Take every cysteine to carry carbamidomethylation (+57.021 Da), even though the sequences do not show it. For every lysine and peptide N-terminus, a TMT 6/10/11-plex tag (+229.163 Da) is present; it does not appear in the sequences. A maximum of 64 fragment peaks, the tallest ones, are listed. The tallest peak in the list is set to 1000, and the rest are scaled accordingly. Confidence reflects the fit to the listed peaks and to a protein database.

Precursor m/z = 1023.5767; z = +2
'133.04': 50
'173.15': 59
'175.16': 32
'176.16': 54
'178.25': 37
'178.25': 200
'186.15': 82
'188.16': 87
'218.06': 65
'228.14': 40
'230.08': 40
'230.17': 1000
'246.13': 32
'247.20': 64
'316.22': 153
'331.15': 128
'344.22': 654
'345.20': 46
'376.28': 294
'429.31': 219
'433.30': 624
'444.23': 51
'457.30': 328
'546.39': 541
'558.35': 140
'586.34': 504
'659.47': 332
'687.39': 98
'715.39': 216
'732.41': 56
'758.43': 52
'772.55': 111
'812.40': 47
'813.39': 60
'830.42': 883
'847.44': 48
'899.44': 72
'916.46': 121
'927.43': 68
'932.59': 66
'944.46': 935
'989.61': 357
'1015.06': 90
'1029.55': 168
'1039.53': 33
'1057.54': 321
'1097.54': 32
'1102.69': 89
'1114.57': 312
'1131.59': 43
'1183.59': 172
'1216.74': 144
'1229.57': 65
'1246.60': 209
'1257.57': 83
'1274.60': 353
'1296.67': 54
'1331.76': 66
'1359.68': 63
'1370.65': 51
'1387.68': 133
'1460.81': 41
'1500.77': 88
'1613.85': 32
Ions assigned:
376.28: y1
433.30: y2
546.39: y3
659.47: y4
772.55: y5
932.59: y6
989.61: y7
1102.69: y8
1216.74: y9
1331.76: y10
1460.81: y11
344.22: b1
457.30: b2
586.34: b3
715.39: b4
830.42: b5
944.46: b6
1057.54: b7
1114.57: b8
1274.60: b9
1387.68: b10
1500.77: b11
1613.85: b12
812.40: b5-H2O
813.39: b5-NH3
927.43: b6-NH3
1039.53: b7-H2O
1097.54: b8-NH3
1257.57: b9-NH3
1370.65: b10-NH3
316.22: a1
429.31: a2
558.35: a3
687.39: a4
916.46: a6
1029.55: a7
1246.60: a9
1359.68: a10
1015.06: p-NH3++
218.06: GC internal
228.14: NI internal
230.08: DN internal
331.15: IGC internal
444.23: IGCI internal
133.04: Imm-C(cam)
230.17: intact tag
Likeliest peptide: NLEEDNIGCIILGK (almost certain)
Molecular formula: C83[13C]8H154N20[15N]2O28S
Mass error: +7.6 ppm
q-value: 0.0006
Neutral mass: 2045.139 Da
Termini: one end was not made by the enzyme
Order taken from the database: none

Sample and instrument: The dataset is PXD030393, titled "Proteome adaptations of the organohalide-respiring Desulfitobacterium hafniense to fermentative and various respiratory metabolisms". Sample species: Desulfitobacterium hafniense DCB-2. Sample details: strain: DCB-2; material: cells; extract: OFF-Gel peptide fraction; fraction: 01. Proteolysis: trypsin. Fragmentation was carried out by HCD, with Orbitrap Fusion Lumos as the instrument.